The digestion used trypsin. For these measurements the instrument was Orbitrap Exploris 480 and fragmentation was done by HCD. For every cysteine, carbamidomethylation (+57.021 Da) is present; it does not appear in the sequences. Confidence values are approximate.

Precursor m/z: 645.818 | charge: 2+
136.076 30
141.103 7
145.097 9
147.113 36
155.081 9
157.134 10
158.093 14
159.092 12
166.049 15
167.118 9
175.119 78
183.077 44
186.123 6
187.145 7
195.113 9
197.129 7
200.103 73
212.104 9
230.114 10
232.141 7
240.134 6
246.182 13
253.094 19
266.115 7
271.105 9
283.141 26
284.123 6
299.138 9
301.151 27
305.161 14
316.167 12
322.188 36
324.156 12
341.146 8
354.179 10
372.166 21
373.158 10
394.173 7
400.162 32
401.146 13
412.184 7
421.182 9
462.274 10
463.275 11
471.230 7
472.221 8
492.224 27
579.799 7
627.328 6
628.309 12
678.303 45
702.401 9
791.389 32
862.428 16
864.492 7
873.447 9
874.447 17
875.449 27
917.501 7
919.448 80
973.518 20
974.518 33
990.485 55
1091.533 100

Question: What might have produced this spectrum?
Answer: AQTAGALWAMDR
Chance of being right: 99%

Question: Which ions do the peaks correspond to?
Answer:
- y1-NH3, 158.093
- Imm-W, 159.092
- y1, 175.119
- b2-NH3, 183.077
- b2, 200.103
- internal-QT-H2O, 212.104
- internal-QT, 230.114
- b3-H2O, 283.141
- b3-NH3, 284.123
- b3, 301.151
- b4-H2O, 354.179
- b5-NH3, 412.184
- y4, 492.224
- y5, 678.303
- y6, 791.389
- y7, 862.428
- y8, 919.448
- y9, 990.485
- y10, 1091.533

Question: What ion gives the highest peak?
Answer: m/z 1091.533 = y10; the last 10 residues (TAGALWAMDR), charge 1+.